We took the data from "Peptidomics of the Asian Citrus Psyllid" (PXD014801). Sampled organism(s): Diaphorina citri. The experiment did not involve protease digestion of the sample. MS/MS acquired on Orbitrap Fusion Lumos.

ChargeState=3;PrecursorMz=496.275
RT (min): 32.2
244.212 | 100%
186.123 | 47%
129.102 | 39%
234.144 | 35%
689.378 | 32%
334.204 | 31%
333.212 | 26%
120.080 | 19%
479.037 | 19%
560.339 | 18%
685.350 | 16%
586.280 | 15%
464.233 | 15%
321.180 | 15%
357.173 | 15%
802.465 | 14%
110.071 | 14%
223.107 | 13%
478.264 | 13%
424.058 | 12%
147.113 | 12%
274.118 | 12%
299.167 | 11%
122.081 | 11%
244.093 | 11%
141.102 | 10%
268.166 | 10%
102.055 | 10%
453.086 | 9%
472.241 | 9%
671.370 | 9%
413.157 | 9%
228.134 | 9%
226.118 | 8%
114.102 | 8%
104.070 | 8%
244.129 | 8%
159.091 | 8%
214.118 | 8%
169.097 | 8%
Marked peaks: {"y1 +K": 147.113, "y2 +S": 234.144, "y3 +V": 333.212, "y5 +NI": 560.339, "y6 +E": 689.378, "y7 +I": 802.465, "b2 +NV": 214.118, "b5 +DKE": 586.280, "b6 +V": 685.350, "y1-H2O": 129.102, "y6-H2O": 671.370, "a2": 186.123, "int(IEN)": 357.173, "int(VDKE)": 472.241, "Imm-E": 102.055}
Interpretation: NVDKEVIENIVSK (0.99)
Chemical formula: C64H111N17O23
Share of listed intensity explained: 44%
Cleavages seen: 8 of 12
Observed mass: 1485.803 Da
Order not fixed by the main ion series: N1-V2, D3-E5, N9-I10